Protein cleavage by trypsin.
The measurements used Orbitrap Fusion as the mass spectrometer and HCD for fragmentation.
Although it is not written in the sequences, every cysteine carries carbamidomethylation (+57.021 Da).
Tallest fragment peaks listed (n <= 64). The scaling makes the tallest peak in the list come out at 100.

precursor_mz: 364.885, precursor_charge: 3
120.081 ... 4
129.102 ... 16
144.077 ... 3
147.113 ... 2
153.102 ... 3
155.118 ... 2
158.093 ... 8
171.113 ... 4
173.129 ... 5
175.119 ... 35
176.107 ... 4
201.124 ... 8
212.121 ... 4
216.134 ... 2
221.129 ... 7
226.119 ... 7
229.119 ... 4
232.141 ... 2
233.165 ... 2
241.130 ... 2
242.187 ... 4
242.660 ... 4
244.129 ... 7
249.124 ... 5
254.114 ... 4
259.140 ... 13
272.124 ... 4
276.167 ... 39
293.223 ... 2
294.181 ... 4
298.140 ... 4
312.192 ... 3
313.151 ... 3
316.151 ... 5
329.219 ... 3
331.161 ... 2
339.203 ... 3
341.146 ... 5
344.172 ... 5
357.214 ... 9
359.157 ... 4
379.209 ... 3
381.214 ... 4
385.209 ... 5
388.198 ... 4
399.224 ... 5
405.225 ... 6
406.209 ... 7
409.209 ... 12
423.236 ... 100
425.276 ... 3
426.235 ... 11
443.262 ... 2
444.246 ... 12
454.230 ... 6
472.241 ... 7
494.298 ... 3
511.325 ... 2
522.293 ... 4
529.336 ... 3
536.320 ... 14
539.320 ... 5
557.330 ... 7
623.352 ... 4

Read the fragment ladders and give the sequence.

With a charge of 3+, the precursor at m/z 364.885 amounts to 1091.633 Da as a neutral molecule.

y ladder, read from the C-terminal end, beginning with water plus a proton (19.018):
y1 175.119: +156.101 = R
y2 276.167: +101.048 = T
y3 423.236: +147.069 = F
y4 536.320: +113.084 = L/I
y5 623.352: +87.032 = S
End of the y ladder to MH+: 469.29 = an unresolved gap

Beginning at a proton (1.007), read the b ions from the N-terminus:
b2 242.187: +241.180 = a gap that fits K + L/I (order open)
b3 357.214: +115.027 = D
b5 557.330: +200.116 = a gap that fits L/I + S, or T + V (order open)

Between the cleavages of b 357.214 and y 623.352, by the precursor mass: 113.08 = L/I

Result: [241.180 Da]DLSLFTR, incomplete where a mass is shown. Leu and Ile weigh the same, so both are written L.

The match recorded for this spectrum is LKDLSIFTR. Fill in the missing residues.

- LK: calculated 241.179, observed 241.180
Calculated mass 1091.634 Da; observed 1091.633 Da.

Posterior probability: 0.98
Ion assignments:
* 120.081 = immonium F
* 158.093 = y1-NH3+
* 173.129 = internal-LS-CO
* 175.119 = y1+
* 201.124 = internal-LS
* 212.121 = y3++
* 216.134 = internal-KD-CO
* 221.129 = internal-FT-CO
* 229.119 = internal-DL
* 242.187 = b2+
* 244.129 = internal-KD
* 249.124 = internal-FT
* 259.140 = y2-NH3+
* 276.167 = y2+
* 298.140 = internal-DLS-H2O
* 316.151 = internal-DLS
* 329.219 = a3+
* 339.203 = b3-H2O+
* 357.214 = b3+
* 405.225 = y3-H2O+
* 406.209 = y3-NH3+
* 423.236 = y3+
* 426.235 = y7++
* 444.246 = internal-KDLS
* 529.336 = a5+
* 536.320 = y4+
* 539.320 = b5-H2O+
* 557.330 = b5+
* 623.352 = y5+